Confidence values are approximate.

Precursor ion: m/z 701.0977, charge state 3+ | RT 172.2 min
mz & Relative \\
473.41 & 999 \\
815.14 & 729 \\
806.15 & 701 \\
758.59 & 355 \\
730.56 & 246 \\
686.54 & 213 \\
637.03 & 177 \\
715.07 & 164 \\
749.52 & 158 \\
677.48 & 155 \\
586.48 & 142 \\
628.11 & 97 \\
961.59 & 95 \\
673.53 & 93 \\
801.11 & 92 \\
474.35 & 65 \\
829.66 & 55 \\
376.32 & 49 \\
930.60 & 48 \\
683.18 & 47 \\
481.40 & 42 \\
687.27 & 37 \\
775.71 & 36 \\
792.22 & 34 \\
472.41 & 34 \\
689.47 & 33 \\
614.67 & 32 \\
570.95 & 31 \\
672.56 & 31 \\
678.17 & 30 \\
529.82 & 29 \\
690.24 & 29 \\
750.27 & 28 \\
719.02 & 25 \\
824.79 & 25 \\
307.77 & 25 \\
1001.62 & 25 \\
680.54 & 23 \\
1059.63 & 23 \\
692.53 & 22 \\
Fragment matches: 307.77 = b3²⁺; 376.32 = y1; 473.41 = y2; 474.35 = y2+i; 529.82 = b7²⁺; 570.95 = y9²⁺; 586.48 = y3 or a3; 628.11 = b9-H2O²⁺; 637.03 = b9²⁺; 673.53 = y4; 677.48 = b10-H2O²⁺; 686.54 = b10²⁺; 715.07 = b11²⁺; 730.56 = y5; 749.52 = b12-H2O²⁺; 758.59 = b12²⁺; 806.15 = b13-H2O²⁺; 815.14 = b13²⁺; 829.66 = y6; 930.60 = y7; 961.59 = b6
Proposed peptide: (+229.16)-RLDLAYPLTVGSIPK(+229.16)
Confidence: 99%
PTMs: a TMT 6/10/11-plex tag on the N-terminus and a TMT 6/10/11-plex tag on K15; Molecular formula: C92[13C]8H167N21[15N]2O25; Matched intensity: 88%; Cleavages seen: 10 of 14; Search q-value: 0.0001; Protein's organism: Homo sapiens; Observed mass: 2100.271 Da; Order not shown by the fragments: R1-D3, L4-Y6

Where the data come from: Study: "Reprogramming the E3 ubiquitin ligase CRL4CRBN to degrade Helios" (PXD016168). The material is from Homo sapiens. Conditions of this sample: run type: fraction series; strain: Jurkat; material: cells; health: T-cell acute lymphoblastic leukemia cell line; time: 4 hours; tmt channels: vehicle (DMSO) x3, ALV1 1 µM, ALV2 1 µM; fraction: 14. The digesting enzyme was trypsin. Fragmentation by CID; spectra measured on Orbitrap Fusion Lumos. Fragment masses are of low resolution, good to about 0.5 m/z.